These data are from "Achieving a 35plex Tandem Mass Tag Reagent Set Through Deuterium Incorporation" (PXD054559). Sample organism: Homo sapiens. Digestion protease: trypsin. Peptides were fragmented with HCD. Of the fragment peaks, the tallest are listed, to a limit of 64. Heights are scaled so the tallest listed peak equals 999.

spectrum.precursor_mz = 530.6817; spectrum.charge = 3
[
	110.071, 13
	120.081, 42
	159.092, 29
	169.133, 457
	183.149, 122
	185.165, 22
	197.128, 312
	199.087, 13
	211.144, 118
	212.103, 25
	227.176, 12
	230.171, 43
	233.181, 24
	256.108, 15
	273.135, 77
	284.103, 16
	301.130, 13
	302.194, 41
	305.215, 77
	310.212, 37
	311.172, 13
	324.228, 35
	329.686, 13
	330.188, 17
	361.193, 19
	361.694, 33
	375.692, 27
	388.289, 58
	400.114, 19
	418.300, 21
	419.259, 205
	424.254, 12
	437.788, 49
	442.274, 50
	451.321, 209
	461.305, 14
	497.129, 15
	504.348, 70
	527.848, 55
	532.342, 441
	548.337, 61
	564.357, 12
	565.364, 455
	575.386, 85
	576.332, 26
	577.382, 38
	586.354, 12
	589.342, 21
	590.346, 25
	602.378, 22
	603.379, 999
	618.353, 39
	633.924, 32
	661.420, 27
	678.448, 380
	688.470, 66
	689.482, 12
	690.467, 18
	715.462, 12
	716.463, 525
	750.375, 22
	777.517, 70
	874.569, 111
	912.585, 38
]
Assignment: [TMTpro]-NLAIPVINK[TMTpro] (99%)
Modifications: a TMTpro tag on the N-terminus and a TMTpro tag on K9; Calculated monoisotopic mass: 1589.0162 Da; Share of listed intensity explained: 82%; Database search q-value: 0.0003; Protein: Rap1 GTPase-GDP dissociation stimulator 1 (RAP1GDS1, P52306); Species: Homo sapiens; Observed mass: 1589.023 Da
Peak labels: y1 451.321, y2 565.364, y3 678.448, y4 777.517, y5 874.569, y5^2 437.788, b1 419.259, b2 532.342, b3 603.379, b4 716.463, b6 912.585, y2-NH3 548.337, y3-NH3 661.420, b3-NH3 586.354, a2 504.348, a3 575.386, a4 688.470, int PV-CO 169.133, int IP-CO 183.149, int PV 197.128, int IP 211.144, int IPV 310.212, int PVIN 424.254, tag ion 305.215